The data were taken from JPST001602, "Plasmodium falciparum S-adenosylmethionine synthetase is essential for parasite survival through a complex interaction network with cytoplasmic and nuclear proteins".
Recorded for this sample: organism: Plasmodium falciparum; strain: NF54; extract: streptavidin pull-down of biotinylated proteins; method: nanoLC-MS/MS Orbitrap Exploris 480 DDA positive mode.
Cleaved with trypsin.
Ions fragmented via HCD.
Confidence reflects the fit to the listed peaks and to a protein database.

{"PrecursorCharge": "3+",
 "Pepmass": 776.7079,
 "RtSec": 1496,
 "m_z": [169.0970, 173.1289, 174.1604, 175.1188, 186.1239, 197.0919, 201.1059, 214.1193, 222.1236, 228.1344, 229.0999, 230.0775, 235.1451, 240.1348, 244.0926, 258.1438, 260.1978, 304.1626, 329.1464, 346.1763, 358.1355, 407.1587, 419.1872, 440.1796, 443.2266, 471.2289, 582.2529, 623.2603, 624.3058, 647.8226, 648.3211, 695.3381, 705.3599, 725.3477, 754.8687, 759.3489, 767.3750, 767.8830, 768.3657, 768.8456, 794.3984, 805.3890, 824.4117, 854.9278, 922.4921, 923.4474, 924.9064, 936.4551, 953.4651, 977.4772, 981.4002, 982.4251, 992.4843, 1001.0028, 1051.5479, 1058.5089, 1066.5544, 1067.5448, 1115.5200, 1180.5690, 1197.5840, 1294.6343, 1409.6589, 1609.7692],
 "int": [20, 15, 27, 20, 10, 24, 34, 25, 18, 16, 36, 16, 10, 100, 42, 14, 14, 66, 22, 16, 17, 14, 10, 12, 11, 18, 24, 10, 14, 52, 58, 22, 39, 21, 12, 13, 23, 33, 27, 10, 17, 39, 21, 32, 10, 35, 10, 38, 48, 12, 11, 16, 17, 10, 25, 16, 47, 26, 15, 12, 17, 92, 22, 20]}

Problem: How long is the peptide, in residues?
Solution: Number of residues: 19.

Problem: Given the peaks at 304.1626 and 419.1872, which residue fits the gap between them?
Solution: Here the gap is 115.0246, a match for aspartate (D) with its residue mass of 115.0269.

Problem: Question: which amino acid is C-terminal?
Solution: That is arginine (R).

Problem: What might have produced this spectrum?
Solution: VNDQYVTVDNEKEVIYDER 99%

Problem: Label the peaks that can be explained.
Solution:
y1	175.12
y2	304.16
y3	419.19
y4	582.25
y5	695.34
y6	794.40
y7	923.45
y8	1051.55
y10	1294.63
y10++	647.82
y11	1409.66
y12++	754.87
y13	1609.77
y13++	805.39
y14++	854.93
y15++	936.46
b2	214.12
b3	329.15
b2-NH3	197.09
b4-NH3	440.18
b13-NH3++	759.35
a2	186.12
internal ND	230.08
internal EK-H2O	240.13
internal DQ	244.09
internal EK	258.14
internal NDQ	358.14
internal DQY	407.16
y10++ M+1	648.32